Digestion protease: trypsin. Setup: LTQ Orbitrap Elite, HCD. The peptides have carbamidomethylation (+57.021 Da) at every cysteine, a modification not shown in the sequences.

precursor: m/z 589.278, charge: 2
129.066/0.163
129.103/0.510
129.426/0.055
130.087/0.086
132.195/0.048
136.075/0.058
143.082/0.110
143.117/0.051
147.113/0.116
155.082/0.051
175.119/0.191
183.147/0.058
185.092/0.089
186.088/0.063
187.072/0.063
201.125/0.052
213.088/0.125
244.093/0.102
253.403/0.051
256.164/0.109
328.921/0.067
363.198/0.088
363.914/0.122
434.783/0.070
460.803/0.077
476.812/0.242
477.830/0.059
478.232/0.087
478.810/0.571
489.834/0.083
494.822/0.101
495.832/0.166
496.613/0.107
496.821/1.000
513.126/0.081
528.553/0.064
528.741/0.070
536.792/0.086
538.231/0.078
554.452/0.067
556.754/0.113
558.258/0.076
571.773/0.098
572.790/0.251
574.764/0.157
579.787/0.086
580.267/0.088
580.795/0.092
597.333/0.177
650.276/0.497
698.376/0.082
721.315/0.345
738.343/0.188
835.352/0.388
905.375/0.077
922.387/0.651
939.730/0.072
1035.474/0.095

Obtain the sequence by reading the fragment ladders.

Given a precursor m/z of 589.278 and a charge of 2+, the neutral mass equals 1176.541 Da.

Series: y; read from: C-terminus; start: water plus a proton (19.018):
y1 175.119: +156.101 = R
y3 363.198: +188.079 = a gap that fits G + M, or S + T (order open)
y4 478.232: +115.034 = D
y6 650.276: +172.044 = a gap that fits D + G (order open)
y7 721.315: +71.039 = A
y8 835.352: +114.037 = N
y9 922.387: +87.035 = S
y10 1035.474: +113.087 = L/I
The gap from the last y ion to the whole peptide (MH+) is 142.07, which corresponds to possibly A + A

b ladder as read from the N-terminus, with a proton (1.007) as the base:
b2 143.082: +142.075 = possibly A + A
b3 256.164: +113.082 = L/I

Sequence with mass gaps: <gap 142.075>LSNA<gap 172.044>D<gap 188.079>R. Any L could be I.

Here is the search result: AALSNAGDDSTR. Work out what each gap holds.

AA accounts for the 142.075 gap (calc. 142.074).
GD accounts for the 172.044 gap (calc. 172.048).
ST accounts for the 188.079 gap (calc. 188.080).
Whole peptide: calculated 1176.537 Da, measured 1176.541.

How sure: very high, 99%
Peak identities: 175.119 (y1), 363.198 (y3), 478.232 (y4), 650.276 (y6), 721.315 (y7), 835.352 (y8), 922.387 (y9), 1035.474 (y10), 143.082 (b2), 256.164 (b3), 905.375 (y9-NH3), 580.267 (precursor-H2O++), 244.093 (int. AGD)